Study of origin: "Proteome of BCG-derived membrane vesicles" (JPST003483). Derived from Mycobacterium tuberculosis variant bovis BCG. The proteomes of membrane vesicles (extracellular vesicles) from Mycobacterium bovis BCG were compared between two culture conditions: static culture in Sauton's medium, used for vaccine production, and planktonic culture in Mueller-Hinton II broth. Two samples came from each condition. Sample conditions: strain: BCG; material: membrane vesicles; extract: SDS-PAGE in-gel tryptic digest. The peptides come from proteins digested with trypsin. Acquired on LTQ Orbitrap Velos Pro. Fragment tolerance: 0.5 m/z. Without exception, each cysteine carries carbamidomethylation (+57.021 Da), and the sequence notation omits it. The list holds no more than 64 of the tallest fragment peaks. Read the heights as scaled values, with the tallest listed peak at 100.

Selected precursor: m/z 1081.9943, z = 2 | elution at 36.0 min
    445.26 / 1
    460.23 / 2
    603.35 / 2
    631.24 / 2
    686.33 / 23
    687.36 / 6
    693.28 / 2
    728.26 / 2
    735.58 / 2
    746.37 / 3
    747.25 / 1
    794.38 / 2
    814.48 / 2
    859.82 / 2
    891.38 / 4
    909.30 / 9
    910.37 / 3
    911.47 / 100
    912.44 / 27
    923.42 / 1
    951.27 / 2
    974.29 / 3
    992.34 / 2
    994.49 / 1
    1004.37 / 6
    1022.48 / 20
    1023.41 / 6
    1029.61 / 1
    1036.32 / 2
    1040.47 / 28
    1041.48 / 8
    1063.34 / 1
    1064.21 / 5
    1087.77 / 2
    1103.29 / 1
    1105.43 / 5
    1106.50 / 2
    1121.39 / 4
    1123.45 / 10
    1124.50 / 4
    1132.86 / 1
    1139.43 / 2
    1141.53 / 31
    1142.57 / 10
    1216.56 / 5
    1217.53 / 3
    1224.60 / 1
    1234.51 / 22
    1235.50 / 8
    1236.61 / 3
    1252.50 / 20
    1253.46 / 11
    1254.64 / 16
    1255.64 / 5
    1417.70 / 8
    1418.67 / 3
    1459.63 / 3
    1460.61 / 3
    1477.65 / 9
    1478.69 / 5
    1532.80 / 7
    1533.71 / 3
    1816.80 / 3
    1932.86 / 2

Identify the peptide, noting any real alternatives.
SEIDWDYLTEPQPELDGR (confidence 99%)

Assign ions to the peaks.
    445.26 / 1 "n/a"
    460.23 / 2 "y4"
    603.35 / 2 "n/a"
    631.24 / 2 "b5"
    686.33 / 23 "y6"
    687.36 / 6 "y6 iso1"
    693.28 / 2 "n/a"
    728.26 / 2 "b6-18"
    735.58 / 2 "n/a"
    746.37 / 3 "b6"
    747.25 / 1 "b6 iso1"
    794.38 / 2 "n/a"
    814.48 / 2 "y7"
    859.82 / 2 "y14(2+)"
    891.38 / 4 "b7-18"
    909.30 / 9 "b7"
    910.37 / 3 "b7 iso1"
    911.47 / 100 "y8"
    912.44 / 27 "y8 iso1"
    923.42 / 1 "n/a"
    951.27 / 2 "n/a"
    974.29 / 3 "n/a"
    992.34 / 2 "n/a"
    994.49 / 1 "n/a"
    1004.37 / 6 "b8-18"
    1022.48 / 20 "b8"
    1023.41 / 6 "n/a"
    1029.61 / 1 "n/a"
    1036.32 / 2 "n/a"
    1040.47 / 28 "y9"
    1041.48 / 8 "y9 iso1"
    1063.34 / 1 "n/a"
    1064.21 / 5 "n/a"
    1087.77 / 2 "n/a"
    1103.29 / 1 "n/a"
    1105.43 / 5 "b9-18"
    1106.50 / 2 "n/a"
    1121.39 / 4 "n/a"
    1123.45 / 10 "b9"
    1124.50 / 4 "n/a"
    1132.86 / 1 "n/a"
    1139.43 / 2 "n/a"
    1141.53 / 31 "y10"
    1142.57 / 10 "y10 iso1"
    1216.56 / 5 "n/a"
    1217.53 / 3 "n/a"
    1224.60 / 1 "n/a"
    1234.51 / 22 "b10-18"
    1235.50 / 8 "b10-18 iso1"
    1236.61 / 3 "n/a"
    1252.50 / 20 "b10"
    1253.46 / 11 "b10 iso1"
    1254.64 / 16 "y11"
    1255.64 / 5 "y11 iso1"
    1417.70 / 8 "y12"
    1418.67 / 3 "y12 iso1"
    1459.63 / 3 "b12-18"
    1460.61 / 3 "n/a"
    1477.65 / 9 "b12"
    1478.69 / 5 "b12 iso1"
    1532.80 / 7 "y13"
    1533.71 / 3 "y13 iso1"
    1816.80 / 3 "n/a"
    1932.86 / 2 "n/a"

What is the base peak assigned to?
The m/z 911.47 peak is y8, meaning the last 8 residues (PQPELDGR), charge 1+.

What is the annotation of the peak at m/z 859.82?
The peak at m/z 859.82 comes from y14(2+), that is, the last 14 residues (WDYLTEPQPELDGR), charge 2+.

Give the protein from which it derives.
Uncharacterized GMC-type oxidoreductase Rv1279 (Rv1279, P9WMV5), residues 57 to 74.